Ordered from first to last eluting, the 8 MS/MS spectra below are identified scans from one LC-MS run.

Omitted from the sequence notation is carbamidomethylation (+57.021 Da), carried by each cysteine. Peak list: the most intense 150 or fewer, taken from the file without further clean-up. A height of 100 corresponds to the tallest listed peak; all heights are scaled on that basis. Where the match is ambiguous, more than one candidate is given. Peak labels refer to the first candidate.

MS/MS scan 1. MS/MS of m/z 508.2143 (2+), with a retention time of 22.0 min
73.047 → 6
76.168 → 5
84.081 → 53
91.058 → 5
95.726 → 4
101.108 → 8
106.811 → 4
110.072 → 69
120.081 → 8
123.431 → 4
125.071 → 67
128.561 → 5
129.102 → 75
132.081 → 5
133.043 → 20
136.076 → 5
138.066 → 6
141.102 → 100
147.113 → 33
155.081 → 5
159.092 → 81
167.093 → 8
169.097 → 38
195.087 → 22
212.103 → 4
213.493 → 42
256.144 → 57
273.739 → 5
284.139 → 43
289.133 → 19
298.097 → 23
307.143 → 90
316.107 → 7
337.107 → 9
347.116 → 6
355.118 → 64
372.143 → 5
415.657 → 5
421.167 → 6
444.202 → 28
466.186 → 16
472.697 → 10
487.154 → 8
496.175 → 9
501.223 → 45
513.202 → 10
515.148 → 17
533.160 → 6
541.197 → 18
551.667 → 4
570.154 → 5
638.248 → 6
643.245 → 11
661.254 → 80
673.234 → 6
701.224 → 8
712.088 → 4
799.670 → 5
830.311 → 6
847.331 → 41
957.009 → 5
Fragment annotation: imm. K-NH3 (84.081); imm. K (101.108); imm. H (110.072); y1-H2O (129.102); imm. C(cam) (133.043); a2 (141.102); y1 (147.113); imm. W (159.092); int GH-CO (167.093); b2 (169.097); int GH (195.087); int PW-CO (256.144); int PW (284.139); y2-H2O (289.133); int HC (298.097); y2 (307.143); int WC (347.116); int CGH (355.118); y6-NH3++ (415.657); y3 (444.202); y7++ (472.697); y4 (501.223); int CGHC (515.148); int WCGH (541.197); int PWCGH (638.248); y5 (661.254); y6-NH3 (830.311); y6 (847.331)
First choice: APWCGHCK
Chance of being right: 0.99
Mods: only the fixed ones
Share of listed intensity explained: 78%
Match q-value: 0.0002

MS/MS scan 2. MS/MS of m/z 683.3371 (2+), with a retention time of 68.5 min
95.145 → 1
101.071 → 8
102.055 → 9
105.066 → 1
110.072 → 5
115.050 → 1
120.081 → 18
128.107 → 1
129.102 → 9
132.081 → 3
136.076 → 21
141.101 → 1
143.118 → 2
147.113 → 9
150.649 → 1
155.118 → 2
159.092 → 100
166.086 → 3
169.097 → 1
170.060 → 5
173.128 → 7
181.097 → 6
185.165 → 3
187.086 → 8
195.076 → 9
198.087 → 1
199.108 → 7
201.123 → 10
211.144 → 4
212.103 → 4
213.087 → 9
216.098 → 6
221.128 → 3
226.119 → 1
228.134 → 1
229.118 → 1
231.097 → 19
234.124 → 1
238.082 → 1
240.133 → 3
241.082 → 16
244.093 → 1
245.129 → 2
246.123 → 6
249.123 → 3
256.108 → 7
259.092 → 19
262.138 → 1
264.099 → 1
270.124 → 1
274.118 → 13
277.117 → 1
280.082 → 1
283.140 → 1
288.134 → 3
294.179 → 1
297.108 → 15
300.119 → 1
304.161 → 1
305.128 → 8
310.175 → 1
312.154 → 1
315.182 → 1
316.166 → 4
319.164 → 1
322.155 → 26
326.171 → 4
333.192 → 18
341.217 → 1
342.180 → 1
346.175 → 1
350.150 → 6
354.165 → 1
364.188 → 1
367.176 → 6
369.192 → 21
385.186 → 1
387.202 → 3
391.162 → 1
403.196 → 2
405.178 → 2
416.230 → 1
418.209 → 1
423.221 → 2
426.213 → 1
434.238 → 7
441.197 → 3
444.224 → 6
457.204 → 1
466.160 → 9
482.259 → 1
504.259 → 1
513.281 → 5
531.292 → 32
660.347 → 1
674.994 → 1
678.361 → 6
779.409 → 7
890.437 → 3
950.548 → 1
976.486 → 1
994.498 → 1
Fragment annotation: imm. Q (101.071); a1 (102.055); imm. F (120.081); y1-H2O (129.102); y1 (147.113); imm. W (159.092); int LS-CO (173.128); int PT-H2O (181.097); int SQ-H2O (198.087); int PT (199.108); int LS (201.123); int SQ (216.098); int TF-CO (221.128); a2 (231.097); b2-H2O (241.082); int FP (245.129); int TF (249.123); b2 (259.092); int TW-H2O (270.124); int TW (288.134); y2-H2O (315.182); y2-NH3 (316.166); y2 (333.192); int TFP (346.175); b3-H2O (354.165); int PTW-H2O (367.176); int PTW (385.186); y3-H2O (416.230); y3 (434.238); b4-H2O (441.197); y4-H2O (513.281); y4 (531.292); y5-H2O (660.347); y5 (678.361); y6 (779.409); y7-NH3 (890.437); y8-H2O (976.486); y8 (994.498)
First choice: EELSQTFPTWK
Chance of being right: 0.99
Mods: none
Share of listed intensity explained: 59%
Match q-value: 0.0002
Protein: Coatomer subunit epsilon (SEC28, P40509)

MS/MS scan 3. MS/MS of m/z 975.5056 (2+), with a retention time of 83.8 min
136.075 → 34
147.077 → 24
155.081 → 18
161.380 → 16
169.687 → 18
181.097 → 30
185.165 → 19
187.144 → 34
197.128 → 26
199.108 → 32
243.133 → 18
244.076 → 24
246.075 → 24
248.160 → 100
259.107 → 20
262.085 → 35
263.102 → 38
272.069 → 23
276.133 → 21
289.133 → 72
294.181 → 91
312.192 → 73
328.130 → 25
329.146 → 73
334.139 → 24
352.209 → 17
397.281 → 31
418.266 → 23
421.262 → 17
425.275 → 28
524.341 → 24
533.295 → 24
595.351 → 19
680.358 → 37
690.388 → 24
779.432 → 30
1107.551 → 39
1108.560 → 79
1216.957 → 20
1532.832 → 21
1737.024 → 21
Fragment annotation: y2 (248.160); a2 (262.085); b2-H2O (272.069); int PTL-H2O (294.181); int PTL (312.192); int VND (329.146); int FDA (334.139); y4 (418.266); int PTLI (425.275); int PTLIV (524.341); y5 (533.295); y6 (680.358); y7 (779.432); y10 (1107.551); y10 13C (1108.560)
First choice: ECKPTLIVNDVFDAVTK at M+1
Chance of being right: 0.85
Other candidates: ECKPTLIVN(+0.98)DVFDAVTK - 0.05
Mods: only the fixed ones
Share of listed intensity explained: 51%
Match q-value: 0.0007
Protein: Mitochondrial hydrolase YKR070W (YKR070W, P36151)

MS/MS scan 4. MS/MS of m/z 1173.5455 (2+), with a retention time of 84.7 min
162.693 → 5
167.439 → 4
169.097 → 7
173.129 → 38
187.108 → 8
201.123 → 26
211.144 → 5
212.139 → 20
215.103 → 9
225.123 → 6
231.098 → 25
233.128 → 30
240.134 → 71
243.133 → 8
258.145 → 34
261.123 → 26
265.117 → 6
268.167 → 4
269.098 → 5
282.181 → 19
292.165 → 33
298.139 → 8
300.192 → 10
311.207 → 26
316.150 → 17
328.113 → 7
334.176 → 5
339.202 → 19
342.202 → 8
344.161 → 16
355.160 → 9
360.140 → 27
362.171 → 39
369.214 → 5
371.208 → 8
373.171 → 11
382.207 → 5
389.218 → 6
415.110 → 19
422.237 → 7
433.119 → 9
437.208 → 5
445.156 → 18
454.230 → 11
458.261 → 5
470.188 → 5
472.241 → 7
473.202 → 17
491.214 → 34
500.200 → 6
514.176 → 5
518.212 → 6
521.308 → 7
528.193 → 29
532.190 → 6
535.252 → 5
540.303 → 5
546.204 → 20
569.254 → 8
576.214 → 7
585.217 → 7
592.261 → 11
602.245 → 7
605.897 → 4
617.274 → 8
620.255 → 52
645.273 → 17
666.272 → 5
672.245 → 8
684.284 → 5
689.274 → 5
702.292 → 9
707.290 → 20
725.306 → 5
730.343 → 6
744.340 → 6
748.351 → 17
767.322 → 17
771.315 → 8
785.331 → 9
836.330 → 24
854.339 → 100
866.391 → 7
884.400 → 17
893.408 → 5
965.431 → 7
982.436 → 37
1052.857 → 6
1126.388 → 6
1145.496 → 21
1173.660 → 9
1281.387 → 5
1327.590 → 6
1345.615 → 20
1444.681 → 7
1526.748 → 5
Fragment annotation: b3-H2O (240.134); b3 (258.145); int SLV-H2O (282.181); int TVD-H2O (298.139); int SLV (300.192); int TVD (316.150); b4-H2O (339.202); int PYT-H2O (344.161); int TEE (360.140); int PYT (362.171); int GTVD (373.171); int YKP (389.218); int DDDS (433.119); int VDDD (445.156); b5-H2O (454.230); b5 (472.241); int PYTE (491.214); b6-H2O (569.254); y5-H2O (576.214); int PYTEE (620.255); b7-H2O (684.284); b7 (702.292); int PYTEES (707.290); b8-H2O (771.315); y7-H2O (836.330); y7 (854.339); b9-H2O (884.400); y8 (982.436); y9 (1145.496); y11 (1345.615); y12 (1444.681)
First choice: VGTVDDDSLVSIYKPYTEESE
Chance of being right: 0.90
Mods: none
Share of listed intensity explained: 51%
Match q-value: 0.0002
Protein: Transcriptional modulator WTM1 (WTM1, Q12363)

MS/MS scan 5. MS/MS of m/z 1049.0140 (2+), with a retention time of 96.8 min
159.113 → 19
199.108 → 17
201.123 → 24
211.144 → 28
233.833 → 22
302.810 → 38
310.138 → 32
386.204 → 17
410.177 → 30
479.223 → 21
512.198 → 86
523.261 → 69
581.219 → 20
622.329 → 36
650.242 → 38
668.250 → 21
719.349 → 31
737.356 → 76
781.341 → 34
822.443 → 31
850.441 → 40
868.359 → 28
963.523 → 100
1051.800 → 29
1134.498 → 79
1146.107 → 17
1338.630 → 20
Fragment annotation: int SI (201.123); int LP (211.144); int PPD (310.138); int SNAL (386.204); b4 (410.177); int PPDSD (512.198); b5 (523.261); b6 (622.329); b7-H2O (719.349); b7 (737.356); a8 (822.443); b8 (850.441); b9 (963.523); y11 (1134.498)
First choice: HSNALVDILPPDSDSSISVM
Chance of being right: 0.90
Mods: none
Share of listed intensity explained: 68%
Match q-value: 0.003
Protein: 26S proteasome regulatory subunit 6B homolog (RPT3, P33298)

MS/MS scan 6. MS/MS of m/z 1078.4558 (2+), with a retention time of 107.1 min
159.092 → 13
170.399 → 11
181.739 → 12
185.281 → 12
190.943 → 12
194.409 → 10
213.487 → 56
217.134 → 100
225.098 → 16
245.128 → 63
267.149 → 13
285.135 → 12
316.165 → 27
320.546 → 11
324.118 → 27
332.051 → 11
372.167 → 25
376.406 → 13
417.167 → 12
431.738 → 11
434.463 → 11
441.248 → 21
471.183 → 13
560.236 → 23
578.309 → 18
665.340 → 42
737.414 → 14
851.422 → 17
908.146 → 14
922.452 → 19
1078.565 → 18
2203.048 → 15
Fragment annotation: imm. W (159.092); int PFA (316.165); b3-H2O (324.118); int SHF (372.167); y3 (441.248); b4-H2O (471.183); b5 (560.236); y4 (578.309); y5 (665.340); y6 (851.422); y7 (922.452)
First choice: EDPFAEDDWEAWSHFFK
Chance of being right: 0.90
Mods: none
Share of listed intensity explained: 35%
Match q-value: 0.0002

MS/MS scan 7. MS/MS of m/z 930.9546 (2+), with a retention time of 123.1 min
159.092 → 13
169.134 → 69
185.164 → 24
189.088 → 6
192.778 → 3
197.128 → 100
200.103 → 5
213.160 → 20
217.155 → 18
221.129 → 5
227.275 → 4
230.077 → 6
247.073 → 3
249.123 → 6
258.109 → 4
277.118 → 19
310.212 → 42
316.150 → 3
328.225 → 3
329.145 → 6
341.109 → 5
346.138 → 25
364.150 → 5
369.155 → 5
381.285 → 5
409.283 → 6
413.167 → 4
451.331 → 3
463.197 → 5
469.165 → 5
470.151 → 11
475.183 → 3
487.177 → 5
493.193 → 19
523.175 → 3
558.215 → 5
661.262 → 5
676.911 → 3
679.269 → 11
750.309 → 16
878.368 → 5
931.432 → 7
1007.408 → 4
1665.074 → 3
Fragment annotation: imm. W (159.092); a2 (189.088); y2 (217.155); int PVI (310.212); int AQE (329.145); b3-H2O (346.138); b3 (364.150); int VPVI (409.283); int FEW (463.197); b4-H2O (475.183); int QEND (487.177); b4 (493.193); b5-H2O (661.262); b5 (679.269); b6 (750.309); b7 (878.368); b8 (1007.408)
First choice: DTFEWAQENDVPVIVV
Chance of being right: 0.90
Mods: none
Share of listed intensity explained: 37%
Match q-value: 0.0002
Protein: Polyol phosphate phosphatase PYP1 (PYP1, P53981)

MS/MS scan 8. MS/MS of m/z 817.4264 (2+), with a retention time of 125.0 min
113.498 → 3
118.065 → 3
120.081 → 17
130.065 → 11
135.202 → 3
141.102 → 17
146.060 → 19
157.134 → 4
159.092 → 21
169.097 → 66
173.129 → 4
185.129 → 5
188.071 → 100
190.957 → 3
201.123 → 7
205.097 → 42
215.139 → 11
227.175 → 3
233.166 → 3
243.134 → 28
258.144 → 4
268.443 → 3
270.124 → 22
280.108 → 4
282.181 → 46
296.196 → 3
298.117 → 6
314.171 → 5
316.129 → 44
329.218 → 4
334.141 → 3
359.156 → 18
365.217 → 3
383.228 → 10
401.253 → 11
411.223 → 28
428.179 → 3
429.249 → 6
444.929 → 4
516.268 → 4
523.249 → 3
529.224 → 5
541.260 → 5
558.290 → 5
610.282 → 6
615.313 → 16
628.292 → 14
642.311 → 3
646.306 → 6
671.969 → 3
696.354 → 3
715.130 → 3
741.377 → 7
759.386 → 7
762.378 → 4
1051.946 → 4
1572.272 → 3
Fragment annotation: imm. F (120.081); imm. W (159.092); a2 (173.129); b2 (201.123); y1 (205.097); b3 (258.144); int PAL (282.181); int ALE (314.171); y2-H2O (316.129); y2 (334.141); int SGVD (359.156); int PALE (411.223); int IFPA (429.249); b6-H2O (541.260); y5 (615.313); b7-H2O (628.292); b7 (646.306); b8-H2O (741.377); b8 (759.386); y6 (762.378)
First choice: ISGVDSSLIFPALEW
Chance of being right: 0.99
Mods: none
Share of listed intensity explained: 43%
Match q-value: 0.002
Protein: Arginine--tRNA ligase, cytoplasmic (YDR341C, Q05506)

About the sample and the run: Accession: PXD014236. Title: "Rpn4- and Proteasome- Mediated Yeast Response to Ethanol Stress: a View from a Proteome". The origin of the sample is Saccharomyces cerevisiae. Conditions of this sample: medium: YPD. The protease used was trypsin. Acquired on Q Exactive HF.